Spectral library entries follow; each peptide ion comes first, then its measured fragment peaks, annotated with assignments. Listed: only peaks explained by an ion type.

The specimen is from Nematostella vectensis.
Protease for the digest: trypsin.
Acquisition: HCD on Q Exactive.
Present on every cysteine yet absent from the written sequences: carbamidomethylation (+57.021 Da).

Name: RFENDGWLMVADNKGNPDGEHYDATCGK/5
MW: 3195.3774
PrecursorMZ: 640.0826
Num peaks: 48
231.12 12 int MV
243.14 2 int NK
244.11 5 int GW
245.13 12 int LM
286.14 2 int VAD
323.14 4 b5-NH3²⁺
364.16 13 y3
433.22 7 b3
453.20 16 b7²⁺
465.21 6 y4
476.20 25 y8²⁺
509.74 6 b8²⁺
536.25 13 y5
547.27 5 b4
569.23 43 y10²⁺
588.25 19 y16³⁺
626.59 12 y17³⁺
644.27 4 b5-H2O
645.27 6 b5-NH3
650.27 57 y18³⁺
662.29 24 b5
666.27 4 y12-H2O²⁺
675.27 29 y12²⁺
683.30 65 y19³⁺
719.31 79 b6
726.98 55 y20³⁺
732.30 6 y13²⁺
760.80 29 y14²⁺
764.67 18 y21³⁺
814.34 25 y7
824.86 9 y15²⁺
830.38 4 b14-NH3²⁺
873.37 2 y16-NH3²⁺
877.39 27 a7
881.88 11 y16²⁺
887.38 4 b7-H2O
888.37 4 b7-NH3
905.39 100 b7
933.38 2 y8-H2O
939.39 11 y17²⁺
951.40 10 y8
966.40 6 y18-NH3²⁺
974.91 21 y18²⁺
990.48 13 a8
1018.47 46 b8
1137.47 8 y10
1149.51 16 b9
1349.55 10 y12
Match confidence: confident, 99%

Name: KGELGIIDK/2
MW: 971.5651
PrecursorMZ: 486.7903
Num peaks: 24
84.04 13 E-H2O immonium
84.08 90 K-NH3 immonium
86.10 75 L/I immonium
88.04 29 D immonium
101.11 8 a1
102.06 9 E immonium
129.10 100 y1-H2O
130.09 22 y1-NH3
147.11 44 y1
169.10 14 b2-NH3
186.12 44 b2
244.13 2 y2-H2O
262.14 15 y2
298.14 7 b3-NH3
300.15 2 int GEL
375.22 8 y3
477.78 2 precursor-H2O²⁺
478.28 18 precursor-NH3²⁺
545.33 3 y5
581.33 2 b6-NH3
598.35 7 b6
658.41 2 y6
711.43 3 b7
844.47 12 y8
Match confidence: confident, 98%

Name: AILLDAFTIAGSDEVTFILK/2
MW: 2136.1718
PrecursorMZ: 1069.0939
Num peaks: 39
147.11 9 y1
157.13 22 a2
185.13 44 b2
199.18 12 int IL-CO
227.17 11 int IL
229.12 3 int LD
242.19 2 y2-H2O
249.12 4 int FT
260.20 22 y2
298.21 56 b3
300.16 9 int LDA
334.14 3 int DAF
342.20 22 int LLD
362.21 4 int FTI
373.28 18 y3
411.30 10 b4
413.24 14 int LLDA
455.28 4 int ILLD
508.31 4 b5-H2O
520.35 19 y4
526.32 12 b5
569.37 3 a6
597.36 18 b6
621.40 34 y5
720.46 5 y6
744.43 9 b7
827.46 24 b8-H2O
845.48 10 b8
849.52 8 y7
940.55 10 b9-H2O
964.54 9 y8
1051.57 16 y9
1108.59 84 y10
1179.62 100 y11
1292.72 33 y12
1393.75 47 y13
1540.82 27 y14
1611.87 10 y15
1726.90 17 y16
Match confidence: confident, 99%

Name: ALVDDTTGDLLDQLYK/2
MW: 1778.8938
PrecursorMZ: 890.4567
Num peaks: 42
129.10 17 y1-H2O
130.09 9 y1-NH3
136.08 17 Y immonium
147.11 17 y1
157.13 75 a2
185.09 7 int TT-H2O
185.13 100 b2
185.16 7 int LV-CO
187.11 7 int VD-CO
201.12 5 int DL-CO
203.10 15 int TT
213.16 6 int LV
215.10 9 int VD
217.08 6 int DT
229.12 2 int DL
242.15 4 int QL
284.20 14 b3
310.18 24 y2
314.10 4 int DDT-H2O
328.19 6 int LVD
330.13 19 int VDD
332.11 8 int DDT
357.18 8 int LDQ
399.22 7 b4
423.26 12 y3
431.18 4 int VDDT
514.25 7 b5
534.29 8 y4-NH3
551.32 17 y4
597.29 5 b6-H2O
615.30 7 b6
666.34 26 y5
779.43 17 y6
888.39 4 b9
892.51 20 y7
1007.54 10 y8
1064.56 40 y9
1165.61 28 y10
1266.66 16 y11
1381.68 14 y12
1496.71 29 y13
1595.79 6 y14
Match confidence: confident, 99%